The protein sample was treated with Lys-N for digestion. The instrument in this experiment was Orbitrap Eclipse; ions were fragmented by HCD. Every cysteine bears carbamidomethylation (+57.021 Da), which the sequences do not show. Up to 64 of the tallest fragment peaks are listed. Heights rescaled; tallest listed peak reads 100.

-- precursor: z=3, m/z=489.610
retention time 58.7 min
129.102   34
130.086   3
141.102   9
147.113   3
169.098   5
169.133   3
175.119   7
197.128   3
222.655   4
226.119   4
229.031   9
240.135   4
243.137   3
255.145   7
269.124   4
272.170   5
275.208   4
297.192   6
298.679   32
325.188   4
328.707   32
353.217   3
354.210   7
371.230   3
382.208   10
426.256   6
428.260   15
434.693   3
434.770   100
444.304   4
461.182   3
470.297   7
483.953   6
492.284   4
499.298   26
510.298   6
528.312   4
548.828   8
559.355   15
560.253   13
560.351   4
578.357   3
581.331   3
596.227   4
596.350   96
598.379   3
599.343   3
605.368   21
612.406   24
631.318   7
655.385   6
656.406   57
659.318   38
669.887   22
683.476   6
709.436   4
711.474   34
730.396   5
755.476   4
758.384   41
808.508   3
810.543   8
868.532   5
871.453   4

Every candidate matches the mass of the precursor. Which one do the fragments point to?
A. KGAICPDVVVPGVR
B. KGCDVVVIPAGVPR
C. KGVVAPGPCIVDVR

KGCDVVVIPAGVPR, listed as B. Count the b and y ions that match: 2 for A, 12 for B and 1 for C.

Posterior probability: 0.99
Annotated peaks: 169.098 is b2-17, 175.119 is y1, 226.119 is int(PAG), 255.145 is y2-17, 272.170 is y2, 298.679 is y6^2, 325.188 is int(PAGV), 354.210 is y3-17, 428.260 is y4, 461.182 is b4, 499.298 is y5, 560.253 is b5, 596.350 is y6, 631.318 is a6, 659.318 is b6, 709.436 is y7, 758.384 is b7, 808.508 is y8
Probably mixed in: KLGLSLVVPGGGIKK, 3+, precursor 489.32. Ions: 147.113 is y1, 275.208 is y2, 559.355 is y6, 612.406 is b6, 656.406 is y7, 711.474 is b7, 755.476 is y8, 810.543 is b8